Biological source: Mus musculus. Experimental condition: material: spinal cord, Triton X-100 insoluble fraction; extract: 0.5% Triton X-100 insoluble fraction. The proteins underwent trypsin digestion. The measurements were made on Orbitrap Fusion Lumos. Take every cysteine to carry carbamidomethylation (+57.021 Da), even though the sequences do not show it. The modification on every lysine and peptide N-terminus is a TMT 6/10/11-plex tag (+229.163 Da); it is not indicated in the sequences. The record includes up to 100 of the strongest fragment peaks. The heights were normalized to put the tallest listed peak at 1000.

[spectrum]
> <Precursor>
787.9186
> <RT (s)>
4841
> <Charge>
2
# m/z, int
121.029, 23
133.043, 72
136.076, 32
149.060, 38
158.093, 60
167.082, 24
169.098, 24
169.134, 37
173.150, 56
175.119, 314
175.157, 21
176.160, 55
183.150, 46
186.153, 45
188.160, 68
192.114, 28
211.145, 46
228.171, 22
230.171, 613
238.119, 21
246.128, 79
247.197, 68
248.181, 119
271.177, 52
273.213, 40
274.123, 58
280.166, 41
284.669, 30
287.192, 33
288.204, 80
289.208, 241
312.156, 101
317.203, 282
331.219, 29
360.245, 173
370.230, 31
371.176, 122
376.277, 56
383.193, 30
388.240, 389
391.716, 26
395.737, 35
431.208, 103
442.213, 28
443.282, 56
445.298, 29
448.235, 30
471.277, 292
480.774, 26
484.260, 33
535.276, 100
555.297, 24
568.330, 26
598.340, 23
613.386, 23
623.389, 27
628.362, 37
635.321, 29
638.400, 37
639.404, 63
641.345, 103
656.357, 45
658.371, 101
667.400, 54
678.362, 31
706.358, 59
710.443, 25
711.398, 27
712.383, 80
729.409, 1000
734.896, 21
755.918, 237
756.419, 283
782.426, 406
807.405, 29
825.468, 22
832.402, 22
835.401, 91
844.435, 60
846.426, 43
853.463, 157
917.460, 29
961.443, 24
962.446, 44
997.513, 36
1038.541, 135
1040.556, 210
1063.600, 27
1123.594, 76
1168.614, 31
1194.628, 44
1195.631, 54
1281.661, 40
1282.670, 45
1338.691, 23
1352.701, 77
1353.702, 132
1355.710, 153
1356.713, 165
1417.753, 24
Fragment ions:
ion	m/z
y1 +R	175.119
y2 +L	288.204
y3 +C	448.235
y5 +PL	658.371
y6 +A	729.409
y7 +D	844.435
y9 +PV	1040.556
b1 +S	317.203
b2 +A	388.240
b3 +M(+15.99)	535.276
b6 +PVD	846.426
b7 +A	917.460
y1-NH3	158.093
y2-NH3	271.177
y3-NH3	431.208
y5-NH3	641.345
y6-NH3	712.383
y10-CH4SO	1123.594
y11-CH4SO	1194.628
b2-H2O	370.230
b3-CH4SO	471.277
b4-CH4SO	568.330
b5-CH4SO	667.400
b6-CH4SO	782.426
b7-CH4SO	853.463
b9-CH4SO	1063.600
a1	289.208
a2	360.245
parent-CH4SO 2+	755.918
int(PVD)	312.156
int(PLC)	371.176
int(PVDA)	383.193
int(APLC)	442.213
int(PLCL)	484.260
immonium C(cam)	133.043
intact tag	230.171
parent-CH4SO 2+ iso1	756.419
y11-CH4SO iso1	1195.631
Candidate peptides:
* SAM(+15.99)PVDAPLCLR [almost certain]
Molecular formula: C64[13C]4H116N17[15N]O20S2
Calculated mass: 1573.8159 Da
Intensity explained: 68%
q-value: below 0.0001
Organism: Mus musculus
Neutral mass: 1573.823 Da
Residues the ladder does not order: P4-V5, P8-L9